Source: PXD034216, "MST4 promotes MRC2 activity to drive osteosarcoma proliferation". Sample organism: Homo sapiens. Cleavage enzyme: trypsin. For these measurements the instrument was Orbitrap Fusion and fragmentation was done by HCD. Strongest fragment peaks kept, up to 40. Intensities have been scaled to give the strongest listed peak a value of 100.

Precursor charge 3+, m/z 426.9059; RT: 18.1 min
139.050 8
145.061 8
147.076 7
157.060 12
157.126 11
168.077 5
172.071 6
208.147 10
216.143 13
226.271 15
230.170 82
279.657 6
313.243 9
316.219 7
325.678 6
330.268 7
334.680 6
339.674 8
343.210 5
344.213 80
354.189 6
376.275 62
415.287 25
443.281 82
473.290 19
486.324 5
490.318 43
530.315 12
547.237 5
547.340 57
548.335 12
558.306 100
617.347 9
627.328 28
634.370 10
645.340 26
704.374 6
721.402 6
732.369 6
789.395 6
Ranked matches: {"(tmt)-NVDSSGNK(tmt)": "99%"}
Calculated mass: 1277.6981 Da | Mass error: -1.8 ppm | Neutral mass: 1277.696 Da | Stretches of unproven order: none
Peak assignments:
y(1): 376.275
y(2): 490.318
y(3): 547.340
y(4): 634.370
y(5): 721.402
b(1): 344.213
b(2): 443.281
b(3): 558.306
b(4): 645.340
b(5): 732.369
b(6): 789.395
y(2)-NH3: 473.290
y(4)-NH3: 617.347
y(5)-NH3: 704.374
b(4)-H2O: 627.328
a(1): 316.219
a(2): 415.287
a(3): 530.315
internal-SG: 145.061
internal-GN: 172.071
cleaved tag: 230.170